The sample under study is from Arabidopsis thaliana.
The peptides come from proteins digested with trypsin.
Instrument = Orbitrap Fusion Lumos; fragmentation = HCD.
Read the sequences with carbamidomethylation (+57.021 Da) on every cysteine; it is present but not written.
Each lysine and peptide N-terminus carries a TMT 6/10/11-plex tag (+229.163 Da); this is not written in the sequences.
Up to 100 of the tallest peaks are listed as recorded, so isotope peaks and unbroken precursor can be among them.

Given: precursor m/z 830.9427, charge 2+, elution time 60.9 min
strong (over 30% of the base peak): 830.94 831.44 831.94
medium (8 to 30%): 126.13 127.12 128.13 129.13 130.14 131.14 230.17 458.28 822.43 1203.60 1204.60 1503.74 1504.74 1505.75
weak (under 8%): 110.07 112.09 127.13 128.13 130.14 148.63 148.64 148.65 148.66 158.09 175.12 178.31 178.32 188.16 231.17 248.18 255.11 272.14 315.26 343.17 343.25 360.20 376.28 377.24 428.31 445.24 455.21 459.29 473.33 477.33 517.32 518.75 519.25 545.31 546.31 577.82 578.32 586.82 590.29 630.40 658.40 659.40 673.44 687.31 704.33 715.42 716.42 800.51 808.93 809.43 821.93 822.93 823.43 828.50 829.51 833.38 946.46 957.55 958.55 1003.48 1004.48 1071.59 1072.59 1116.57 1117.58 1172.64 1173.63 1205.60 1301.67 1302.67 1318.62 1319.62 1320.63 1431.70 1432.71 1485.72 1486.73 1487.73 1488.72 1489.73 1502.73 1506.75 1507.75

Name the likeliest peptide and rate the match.
- LDSIGLENTEANR (near certain)

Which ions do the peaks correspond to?
175.12 y(1)+, 360.20 y(3)+, 590.29 y(5)+, 704.33 y(6)+, 833.38 y(7)+, 946.46 y(8)+, 1003.48 y(9)+, 1116.57 y(10)+, 1203.60 y(11)+, 1318.62 y(12)+, 343.25 b(1)+, 458.28 b(2)+, 545.31 b(3)+, 658.40 b(4)+, 715.42 b(5)+, 828.50 b(6)+, 957.55 b(7)+, 1071.59 b(8)+, 1172.64 b(9)+, 1301.67 b(10)+, 158.09 y(1)-NH3+, 272.14 y(2)-NH3+, 343.17 y(3)-NH3+, 687.31 y(6)-NH3+, 315.26 a(1)+, 517.32 a(3)+, 630.40 a(4)+, 800.51 a(6)+, 821.93 p-H2O++, 822.43 p-NH3++, 830.94 p++, 112.09 immonium R-NH3, 230.17 intact tag, 126.13 reporter, 127.12 reporter, 127.13 reporter, 128.13 reporter, 128.13 reporter, 129.13 reporter, 130.14 reporter, 130.14 reporter, 131.14 reporter, 231.17 intact tag iso1, 459.29 b(2)+ iso1, 546.31 b(3)+ iso1, 659.40 b(4)+ iso1, 716.42 b(5)+ iso1, 822.93 p-NH3++ iso1, 823.43 p-NH3++ iso2, 829.51 b(6)+ iso1, 831.44 p++ iso1, 831.94 p++ iso2, 958.55 b(7)+ iso1, 1004.48 y(9)+ iso1, 1072.59 b(8)+ iso1, 1117.58 y(10)+ iso1, 1173.63 b(9)+ iso1, 1204.60 y(11)+ iso1, 1205.60 y(11)+ iso2, 1302.67 b(10)+ iso1, 1319.62 y(12)+ iso1, 1320.63 y(12)+ iso2

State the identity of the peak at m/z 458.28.
For m/z 458.28, the assignment is b(2)+: the first 2 residues (LD), charge 1+.

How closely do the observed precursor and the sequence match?
The expected m/z is 830.9388, making the error +4.7 ppm.

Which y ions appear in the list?
y1, y3, y5, y6, y7, y8, y9, y10, y11 and y12.